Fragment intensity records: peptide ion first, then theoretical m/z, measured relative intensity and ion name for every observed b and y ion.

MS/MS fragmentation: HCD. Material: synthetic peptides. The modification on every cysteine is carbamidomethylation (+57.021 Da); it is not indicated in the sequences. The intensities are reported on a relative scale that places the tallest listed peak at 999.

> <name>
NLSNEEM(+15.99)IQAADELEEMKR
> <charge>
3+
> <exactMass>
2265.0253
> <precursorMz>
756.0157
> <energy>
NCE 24
# Ion m/z, norm. int., ion
175.119, 99, y1
228.134, 348, b2
315.166, 55, b3
596.287, 74, y10++
660.317, 62, y11++
692.340, 32, y5
716.859, 50, y12++
790.376, 100, y13++
854.898, 194, y14++
919.419, 161, y15++
976.440, 307, y16++
1019.956, 999, y17++
1049.493, 32, y8
1120.530, 42, y9
1191.567, 66, y10
1319.626, 41, y11

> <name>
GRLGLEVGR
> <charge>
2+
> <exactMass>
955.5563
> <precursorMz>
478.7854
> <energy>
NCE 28
# Ion m/z, norm. int., ion
175.119, 440, y1
214.130, 231, b2
232.140, 109, y2
313.685, 48, b6++
327.214, 83, b3
331.209, 705, y3
372.224, 131, y7++
460.251, 243, y4
497.319, 127, b5
573.336, 127, y5
626.362, 999, b6
630.357, 779, y6
725.430, 364, b7
743.441, 902, y7
782.452, 376, b8

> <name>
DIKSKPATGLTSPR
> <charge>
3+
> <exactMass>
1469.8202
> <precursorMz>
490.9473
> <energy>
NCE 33
# Ion m/z, norm. int., ion
175.119, 131, y1
180.106, 44, y3++
229.118, 158, b2
272.172, 144, y2
357.213, 64, b3
359.204, 285, y3
444.245, 56, b4
450.251, 320, y9++
460.251, 999, y4
514.298, 133, y10++
557.814, 277, y11++
573.336, 350, y5
621.862, 798, y12++
630.357, 635, y6
731.405, 341, y7
802.442, 98, y8
899.495, 550, y9

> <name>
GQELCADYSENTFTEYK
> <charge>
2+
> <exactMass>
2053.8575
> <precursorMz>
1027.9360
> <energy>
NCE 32
# Ion m/z, norm. int., ion
147.113, 106, y1
186.087, 846, b2
310.176, 304, y2
315.130, 999, b3
428.214, 162, b4
439.219, 112, y3
540.266, 345, y4
588.245, 40, b5
641.285, 14, y10++
659.282, 32, b6
687.335, 191, y5
774.309, 31, b7
788.383, 158, y6
814.333, 10, y13++
902.425, 166, y7
937.372, 26, b8
1031.468, 132, y8
1118.500, 380, y9
1281.563, 284, y10
1396.590, 263, y11
1467.627, 266, y12
1627.658, 201, y13
1740.742, 50, y14
1869.785, 19, y15

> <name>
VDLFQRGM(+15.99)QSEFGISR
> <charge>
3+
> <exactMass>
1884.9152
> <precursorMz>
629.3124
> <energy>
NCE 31
# Ion m/z, norm. int., ion
175.119, 322, y1
215.103, 999, b2
262.151, 179, y2
328.187, 411, b3
375.235, 74, y3
432.257, 464, y4
579.325, 809, y5
642.312, 217, y11++
706.341, 687, y12++
708.367, 510, y6
779.875, 777, y13++
836.417, 606, y14++
893.931, 360, y15++
923.458, 127, y8

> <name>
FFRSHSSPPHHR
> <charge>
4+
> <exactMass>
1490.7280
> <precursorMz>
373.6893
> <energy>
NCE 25
# Ion m/z, norm. int., ion
156.593, 222, y2++
175.119, 730, y1
273.648, 164, y4++
312.178, 999, y2
322.175, 971, y5++
338.172, 496, b5++
365.691, 151, y6++
381.688, 168, b6++
399.871, 94, y10+++
409.207, 278, y7++
425.204, 389, b7++
448.894, 539, y11+++
449.237, 919, y3
473.730, 282, b8++
522.257, 95, b9++
546.290, 685, y4
590.786, 89, b10++
643.342, 303, y5
849.400, 92, b7

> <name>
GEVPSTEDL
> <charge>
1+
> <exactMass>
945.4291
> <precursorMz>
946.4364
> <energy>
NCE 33
# Ion m/z, norm. int., ion
132.102, 41, y1
187.071, 175, b2
247.129, 142, y2
286.140, 304, b3
376.171, 34, y3
477.219, 98, y4
564.251, 56, y5
661.304, 999, y6
700.315, 22, b7
760.372, 78, y7